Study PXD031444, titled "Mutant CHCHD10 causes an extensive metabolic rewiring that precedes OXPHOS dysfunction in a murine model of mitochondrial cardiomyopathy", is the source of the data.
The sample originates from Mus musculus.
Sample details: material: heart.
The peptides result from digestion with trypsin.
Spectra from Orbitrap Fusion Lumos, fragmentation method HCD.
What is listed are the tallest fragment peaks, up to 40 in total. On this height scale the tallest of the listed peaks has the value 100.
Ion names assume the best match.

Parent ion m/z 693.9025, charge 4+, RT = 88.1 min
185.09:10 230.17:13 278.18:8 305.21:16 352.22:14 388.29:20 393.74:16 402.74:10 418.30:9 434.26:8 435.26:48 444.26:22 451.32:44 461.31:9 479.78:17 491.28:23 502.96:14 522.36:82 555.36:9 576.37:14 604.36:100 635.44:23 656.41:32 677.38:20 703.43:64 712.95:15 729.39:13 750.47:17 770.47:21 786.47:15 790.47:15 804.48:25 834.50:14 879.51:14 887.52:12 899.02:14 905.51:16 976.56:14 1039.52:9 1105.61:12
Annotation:
| m/z | ion |
|---|---|
| 451.32 | y1 +K(+304.21) |
| 522.36 | y2 +A |
| 635.44 | y3 +I |
| 750.47 | y4 +D |
| 879.51 | y5 +E |
| 656.41 | y6^2 +K(+304.21) |
| 712.95 | y7^2 +I |
| 770.47 | y8^2 +D |
| 834.50 | y9^2 +Q |
| 899.02 | y10^2 +E |
| 434.26 | b1 +(+304.21)-E |
| 491.28 | b2 +G |
| 604.36 | b3 +I |
| 703.43 | b4 +V |
| 804.48 | b5 +T |
| 976.56 | b7 +TA |
| 1105.61 | b8 +E |
| 786.47 | b5-H2O |
| 887.52 | b6-H2O |
| 576.37 | a3 |
| 677.38 | K(+304.21)ED internal |
| 790.47 | DIK(+304.21)E internal |
| 305.21 | intact tag |
Best hit: (+304.21)-EGIVTTAEQDIK(+304.21)EDIAK(+304.21)
Conf.: very high
Molecular formula: C103[13C]21H209N23[15N]6O40
Precursor error: +2.5 ppm
Bonds covered: 15 of 16
Taxon: Mus musculus
Observed mass: 2771.581 Da
Stretches of unproven order: T6-A7